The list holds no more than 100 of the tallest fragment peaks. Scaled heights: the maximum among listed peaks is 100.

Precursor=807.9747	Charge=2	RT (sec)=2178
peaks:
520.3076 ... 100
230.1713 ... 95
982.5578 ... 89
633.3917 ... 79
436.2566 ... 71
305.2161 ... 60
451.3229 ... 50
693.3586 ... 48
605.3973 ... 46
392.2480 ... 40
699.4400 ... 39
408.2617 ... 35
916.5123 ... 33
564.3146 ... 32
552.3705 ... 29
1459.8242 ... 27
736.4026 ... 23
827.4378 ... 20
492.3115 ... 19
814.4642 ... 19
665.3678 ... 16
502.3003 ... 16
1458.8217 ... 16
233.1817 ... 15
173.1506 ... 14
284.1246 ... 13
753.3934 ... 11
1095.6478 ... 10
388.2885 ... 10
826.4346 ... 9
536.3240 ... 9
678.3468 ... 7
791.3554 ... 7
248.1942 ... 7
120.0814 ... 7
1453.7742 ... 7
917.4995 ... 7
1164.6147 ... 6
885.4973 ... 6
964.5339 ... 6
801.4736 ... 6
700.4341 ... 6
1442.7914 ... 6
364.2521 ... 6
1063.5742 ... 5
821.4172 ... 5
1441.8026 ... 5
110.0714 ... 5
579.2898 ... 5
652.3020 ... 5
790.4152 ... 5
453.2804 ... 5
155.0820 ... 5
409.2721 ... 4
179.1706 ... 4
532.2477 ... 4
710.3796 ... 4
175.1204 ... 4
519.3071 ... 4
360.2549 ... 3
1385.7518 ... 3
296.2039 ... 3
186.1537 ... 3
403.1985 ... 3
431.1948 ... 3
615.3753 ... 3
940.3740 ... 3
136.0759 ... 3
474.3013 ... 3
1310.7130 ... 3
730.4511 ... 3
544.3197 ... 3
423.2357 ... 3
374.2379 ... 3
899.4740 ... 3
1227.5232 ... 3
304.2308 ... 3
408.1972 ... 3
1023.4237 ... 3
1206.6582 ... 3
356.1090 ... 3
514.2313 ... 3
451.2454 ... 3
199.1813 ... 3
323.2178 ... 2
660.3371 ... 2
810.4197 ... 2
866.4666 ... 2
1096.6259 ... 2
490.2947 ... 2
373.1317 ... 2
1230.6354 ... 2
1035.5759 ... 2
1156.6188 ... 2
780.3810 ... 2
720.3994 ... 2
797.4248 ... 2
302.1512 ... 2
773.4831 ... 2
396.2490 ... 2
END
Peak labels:
- 451.3229: y1
- 552.3705: y2
- 699.4400: y3
- 814.4642: y4
- 885.4973: y5
- 982.5578: y6
- 1095.6478: y7
- 392.2480: b1
- 520.3076: b2
- 633.3917: b3
- 730.4511: b4
- 801.4736: b5
- 916.5123: b6
- 1063.5742: b7
- 1164.6147: b8
- 964.5339: y6-18
- 502.3003: b2-18
- 615.3753: b3-18
- 899.4740: b6-17
- 364.2521: a1
- 492.3115: a2
- 605.3973: a3
- 773.4831: a5
- 284.1246: PAD internal
- 431.1948: PADF internal
- 120.0814: Imm-F
- 305.2161: whole tag
Rank 1: [+304.2071]-SQLPADFTK[+304.2071]
Confidence in the match: 99%
Chemical formula: C61[13C]14H121N13[15N]4O21 | Theoretical neutral mass: 1613.9274 Da | Precursor error: +4.6 ppm | Intensity explained: 52% | Backbone bonds with an ion: 8 of 8 | Species: Mus musculus | Stretches of unproven order: none

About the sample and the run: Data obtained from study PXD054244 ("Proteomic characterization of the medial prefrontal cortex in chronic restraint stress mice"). In terms of species, the sample is from Mus musculus. Sample conditions: material: medial prefrontal cortex. Digestion: trypsin. What were the spectra measured on? Orbitrap Fusion Lumos.